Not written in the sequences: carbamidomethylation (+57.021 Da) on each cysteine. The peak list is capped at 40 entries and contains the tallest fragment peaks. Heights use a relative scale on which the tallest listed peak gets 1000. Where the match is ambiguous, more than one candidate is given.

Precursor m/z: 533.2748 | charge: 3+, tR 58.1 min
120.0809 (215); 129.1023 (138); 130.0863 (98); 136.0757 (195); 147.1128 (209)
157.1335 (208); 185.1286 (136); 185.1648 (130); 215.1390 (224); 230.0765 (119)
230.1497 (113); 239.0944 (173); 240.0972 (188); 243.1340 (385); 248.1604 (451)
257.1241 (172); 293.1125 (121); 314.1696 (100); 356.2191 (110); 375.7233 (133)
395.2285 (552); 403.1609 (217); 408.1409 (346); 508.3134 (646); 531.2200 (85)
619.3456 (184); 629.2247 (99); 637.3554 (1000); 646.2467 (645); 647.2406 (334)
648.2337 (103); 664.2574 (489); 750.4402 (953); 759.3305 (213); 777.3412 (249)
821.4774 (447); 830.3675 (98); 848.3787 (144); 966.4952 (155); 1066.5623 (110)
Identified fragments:
| m/z | ion |
|---|---|
| 147.1128 | y1 |
| 248.1604 | y2 |
| 395.2285 | y3 |
| 508.3134 | y4 |
| 637.3554 | y5 |
| 750.4402 | y6 |
| 375.7233 | y6++ |
| 821.4774 | y7 |
| 257.1241 | b2 |
| 664.2574 | b5 |
| 777.3412 | b6 |
| 848.3787 | b7 |
| 129.1023 | y1-H2O |
| 130.0863 | y1-NH3 |
| 230.1497 | y2-H2O |
| 619.3456 | y5-H2O |
| 240.0972 | b2-NH3 |
| 403.1609 | b3-NH3 |
| 531.2200 | b4-H2O |
| 646.2467 | b5-H2O |
| 759.3305 | b6-H2O |
| 830.3675 | b7-H2O |
| 157.1335 | LA-CO internal |
| 185.1286 | LA internal |
| 215.1390 | LE-CO internal |
| 243.1340 | LE internal |
| 293.1125 | YE internal |
| 314.1696 | ALE internal |
| 356.2191 | LEI internal |
| 408.1409 | YED internal |
| 120.0809 | imm F |
| 136.0757 | imm Y |
First choice: QQYEDLALEIFTK
Conf.: 99%
Other possibilities: none found
Modified residues: none; Chemical formula: C73H112N16O24; Theoretical neutral mass: 1596.8035 Da; Share of listed intensity explained: 89%; Cleavages seen: 9 of 12; Protein's organism: Homo sapiens; Precursor neutral mass: 1596.803 Da; Order not fixed by the main ion series: Y3-D5

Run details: The sample was sourced from Homo sapiens. The proteins underwent trypsin digestion. Fragmentation by HCD.